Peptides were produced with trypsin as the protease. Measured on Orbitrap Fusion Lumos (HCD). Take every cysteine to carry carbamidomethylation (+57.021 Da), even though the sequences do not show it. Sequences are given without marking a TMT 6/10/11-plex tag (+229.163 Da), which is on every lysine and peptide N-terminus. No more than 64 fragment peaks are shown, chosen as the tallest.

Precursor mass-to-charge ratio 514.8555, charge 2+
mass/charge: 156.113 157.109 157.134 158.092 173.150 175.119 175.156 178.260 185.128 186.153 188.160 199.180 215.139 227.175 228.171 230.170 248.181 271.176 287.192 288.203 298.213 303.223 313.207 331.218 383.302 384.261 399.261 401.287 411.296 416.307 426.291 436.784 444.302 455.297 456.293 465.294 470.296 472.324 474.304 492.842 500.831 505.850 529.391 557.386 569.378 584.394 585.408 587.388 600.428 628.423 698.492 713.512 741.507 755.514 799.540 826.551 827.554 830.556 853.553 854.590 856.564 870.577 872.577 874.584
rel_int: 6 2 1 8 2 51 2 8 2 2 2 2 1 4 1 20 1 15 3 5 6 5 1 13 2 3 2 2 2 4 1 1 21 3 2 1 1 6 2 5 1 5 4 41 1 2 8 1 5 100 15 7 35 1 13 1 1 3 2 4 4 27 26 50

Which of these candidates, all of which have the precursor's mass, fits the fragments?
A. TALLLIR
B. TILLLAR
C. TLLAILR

Option: C; peptide: TLLAILR. b and y ions with a match: 8 for A, 8 for B and 12 for C.

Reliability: fairly high
Matched peaks:
157.11  y1-H2O
157.13  internal LA-CO
158.09  y1-NH3
175.12  y1
185.13  internal LA
199.18  internal LL-CO
227.18  internal LL
230.17  intact tag
271.18  y2-NH3
288.20  y2
298.21  internal LLA
303.22  a1
331.22  b1
384.26  y3-NH3
401.29  y3
411.30  internal LLAI
416.31  a2
426.29  b2-H2O
444.30  b2
455.30  y4-NH3
472.32  y4
505.85  p-H2O 2+
529.39  a3
557.39  b3
585.41  y5
600.43  a4
628.42  b4
698.49  y6
713.51  a5
741.51  b5
854.59  b6